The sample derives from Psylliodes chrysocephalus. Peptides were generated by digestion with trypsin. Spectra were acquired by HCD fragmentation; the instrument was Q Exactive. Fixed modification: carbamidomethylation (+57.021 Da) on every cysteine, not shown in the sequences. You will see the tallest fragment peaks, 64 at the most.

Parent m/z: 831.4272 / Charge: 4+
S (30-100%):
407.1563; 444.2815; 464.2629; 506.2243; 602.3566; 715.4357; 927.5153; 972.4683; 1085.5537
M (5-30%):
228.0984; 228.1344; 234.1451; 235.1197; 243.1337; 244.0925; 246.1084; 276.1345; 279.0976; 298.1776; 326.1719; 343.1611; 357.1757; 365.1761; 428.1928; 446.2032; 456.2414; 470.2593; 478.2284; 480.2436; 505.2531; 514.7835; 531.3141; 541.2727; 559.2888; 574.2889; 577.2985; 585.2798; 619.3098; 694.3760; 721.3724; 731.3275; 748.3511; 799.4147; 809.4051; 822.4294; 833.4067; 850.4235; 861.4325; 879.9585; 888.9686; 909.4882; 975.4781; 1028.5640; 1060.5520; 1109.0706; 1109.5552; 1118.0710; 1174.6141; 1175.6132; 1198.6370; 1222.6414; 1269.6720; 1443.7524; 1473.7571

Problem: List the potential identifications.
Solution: YDQVIEINLDTLEPHVNGPFTPDLASPISK, near certain

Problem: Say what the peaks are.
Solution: 234.1451 = y2; 444.2815 = y4; 531.3141 = y5; 602.3566 = y6; 715.4357 = y7; 927.5153 = y9; 464.2629 = y9++; 1028.5640 = y10; 514.7835 = y10++; 1443.7524 = y14; 888.9686 = y17++; 1060.5520 = y20++; 1118.0710 = y21++; 1174.6141 = y22++; 279.0976 = b2; 407.1563 = b3; 506.2243 = b4; 619.3098 = b5; 748.3511 = b6; 861.4325 = b7; 975.4781 = b8; 879.9585 = y17-H2O++; 1109.0706 = y21-H2O++; 1109.5552 = y21-NH3++; 731.3275 = b6-NH3; 478.2284 = a4; 228.1344 = QV internal; 235.1197 = PH internal; 243.1337 = IE internal; 244.0925 = DQ internal; 298.1776 = SPI internal; 326.1719 = PDL internal; 343.1611 = DQV internal; 357.1757 = EIN internal; 470.2593 = QVIE internal; 505.2531 = PHVNG internal

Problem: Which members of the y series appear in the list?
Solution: y2, y4, y5, y6, y7, y9, y10, y14, y17, y20, y21 and y22.